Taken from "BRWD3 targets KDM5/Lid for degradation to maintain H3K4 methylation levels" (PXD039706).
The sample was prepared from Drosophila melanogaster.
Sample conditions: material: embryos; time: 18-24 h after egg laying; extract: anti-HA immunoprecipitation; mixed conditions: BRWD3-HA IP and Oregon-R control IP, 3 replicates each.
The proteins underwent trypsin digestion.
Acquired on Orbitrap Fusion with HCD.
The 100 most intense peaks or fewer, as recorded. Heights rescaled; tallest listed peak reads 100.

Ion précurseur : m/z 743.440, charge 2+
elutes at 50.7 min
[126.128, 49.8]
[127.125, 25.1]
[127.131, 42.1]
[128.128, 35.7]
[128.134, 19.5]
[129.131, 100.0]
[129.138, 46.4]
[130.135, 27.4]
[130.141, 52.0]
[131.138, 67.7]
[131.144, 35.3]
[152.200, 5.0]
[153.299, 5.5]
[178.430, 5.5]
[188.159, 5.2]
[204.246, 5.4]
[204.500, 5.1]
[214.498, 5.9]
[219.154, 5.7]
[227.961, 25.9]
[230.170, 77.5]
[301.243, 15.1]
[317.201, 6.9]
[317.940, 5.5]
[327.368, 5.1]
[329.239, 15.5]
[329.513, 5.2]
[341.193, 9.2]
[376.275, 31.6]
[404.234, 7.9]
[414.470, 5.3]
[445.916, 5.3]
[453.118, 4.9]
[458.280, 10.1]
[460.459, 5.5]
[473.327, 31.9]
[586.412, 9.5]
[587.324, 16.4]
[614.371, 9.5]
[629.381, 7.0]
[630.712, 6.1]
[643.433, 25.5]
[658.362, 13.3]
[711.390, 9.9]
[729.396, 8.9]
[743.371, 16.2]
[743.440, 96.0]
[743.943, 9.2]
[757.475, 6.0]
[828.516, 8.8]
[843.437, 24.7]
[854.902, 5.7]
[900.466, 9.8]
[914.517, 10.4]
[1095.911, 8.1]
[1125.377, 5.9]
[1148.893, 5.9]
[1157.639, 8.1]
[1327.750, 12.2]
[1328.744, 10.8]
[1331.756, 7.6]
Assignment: (tmt)-VQ(deam)EAANGPLK(tmt)
Confidence in the match: very strong, 99%
Close rivals: nothing close
PTMs: a TMT 6/10/11-plex tag on the N-terminus, deamidation on Q2 and a TMT 6/10/11-plex tag on K10
Formula: C60[13C]8H114N14[15N]2O20
Monoisotopic mass: 1484.8604 Da
Explained intensity: 77%
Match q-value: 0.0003
Protein: Glyceraldehyde-3-phosphate dehydrogenase 2 (Gapdh2, P07487)
Location: 259-268
Identified fragments:
  376.275 y1
  586.412 y3
  643.433 y4
  757.475 y5
  828.516 y6
  1157.639 y9
  329.239 b1
  458.280 b2
  587.324 b3
  658.362 b4
  729.396 b5
  843.437 b6
  900.466 b7
  711.390 b5-H2O
  301.243 a1
  743.440 parent(2+)
  230.170 intact tag
  126.128 tag reporter
  127.125 tag reporter
  127.131 tag reporter
  128.128 tag reporter
  128.134 tag reporter
  129.131 tag reporter
  129.138 tag reporter
  130.135 tag reporter
  130.141 tag reporter
  131.138 tag reporter
  131.144 tag reporter
  743.943 parent(2+) iso1